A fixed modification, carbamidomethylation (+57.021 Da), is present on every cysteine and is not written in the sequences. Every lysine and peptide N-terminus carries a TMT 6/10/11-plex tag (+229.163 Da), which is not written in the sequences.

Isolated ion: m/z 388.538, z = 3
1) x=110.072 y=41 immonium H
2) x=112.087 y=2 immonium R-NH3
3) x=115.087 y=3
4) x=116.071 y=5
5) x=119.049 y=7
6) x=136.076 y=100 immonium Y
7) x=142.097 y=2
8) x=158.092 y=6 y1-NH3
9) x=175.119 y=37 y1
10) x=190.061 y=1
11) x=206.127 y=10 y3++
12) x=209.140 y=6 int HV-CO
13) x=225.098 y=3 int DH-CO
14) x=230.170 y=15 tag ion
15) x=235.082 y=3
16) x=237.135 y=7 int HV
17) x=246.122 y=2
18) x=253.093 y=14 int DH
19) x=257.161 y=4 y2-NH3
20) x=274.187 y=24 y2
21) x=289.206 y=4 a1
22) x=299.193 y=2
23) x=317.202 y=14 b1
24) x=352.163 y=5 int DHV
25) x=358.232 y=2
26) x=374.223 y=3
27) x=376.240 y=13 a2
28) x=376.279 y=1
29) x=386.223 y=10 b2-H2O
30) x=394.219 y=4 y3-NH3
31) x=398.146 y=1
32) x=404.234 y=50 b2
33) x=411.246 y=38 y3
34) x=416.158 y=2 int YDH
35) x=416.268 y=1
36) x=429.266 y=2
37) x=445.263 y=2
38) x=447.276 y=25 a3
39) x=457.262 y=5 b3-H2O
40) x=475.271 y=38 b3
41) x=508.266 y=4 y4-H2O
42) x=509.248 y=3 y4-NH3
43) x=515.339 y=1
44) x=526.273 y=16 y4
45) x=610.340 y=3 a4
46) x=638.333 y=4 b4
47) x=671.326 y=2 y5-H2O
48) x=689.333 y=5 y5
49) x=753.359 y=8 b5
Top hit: SSAYDHVR - 99%
Modified residues: only the fixed ones | Protein match: Mitogen-activated protein kinase 3 (MAPK3, P27361) | Stretches of unproven order: none

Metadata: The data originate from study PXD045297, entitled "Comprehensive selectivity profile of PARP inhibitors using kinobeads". Taxonomy: Homo sapiens. enzyme=trypsin.